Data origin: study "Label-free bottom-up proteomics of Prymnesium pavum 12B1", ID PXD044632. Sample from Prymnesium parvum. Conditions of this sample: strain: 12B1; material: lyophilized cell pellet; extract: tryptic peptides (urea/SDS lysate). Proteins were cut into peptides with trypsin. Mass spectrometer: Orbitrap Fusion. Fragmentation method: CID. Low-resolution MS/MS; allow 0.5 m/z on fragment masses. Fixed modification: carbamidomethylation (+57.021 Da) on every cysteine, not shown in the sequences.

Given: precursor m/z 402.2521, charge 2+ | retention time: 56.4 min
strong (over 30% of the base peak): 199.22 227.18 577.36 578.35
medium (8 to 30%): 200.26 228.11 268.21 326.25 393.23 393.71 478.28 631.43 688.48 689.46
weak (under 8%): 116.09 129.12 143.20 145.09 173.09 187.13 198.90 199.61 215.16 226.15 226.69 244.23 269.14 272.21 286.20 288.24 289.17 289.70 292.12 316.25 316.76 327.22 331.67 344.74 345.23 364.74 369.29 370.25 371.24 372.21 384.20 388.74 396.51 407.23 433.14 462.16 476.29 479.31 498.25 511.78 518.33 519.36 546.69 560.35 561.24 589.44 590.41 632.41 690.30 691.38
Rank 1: LIVAYKP [0.99]
Modified residues: none | Molecular formula: C40H66N8O9 | Calculated monoisotopic mass: 802.4953 Da | From protein: O-methyltransferase domain-containing protein (AB1Y20_013138, A0AB34IM92) | Residues: 375-381 | Neutral mass: 802.490 Da | Order taken from the database: none
Matched peaks: {"y1": 116.09, "a2": 199.22, "b2": 227.18, "y2": 244.23, "b3": 326.25, "a4": 369.29, "p-H2O 2+": 393.23, "y3": 407.23, "y4": 478.28, "y4 M+1": 479.31, "y5": 577.36, "b6": 688.48}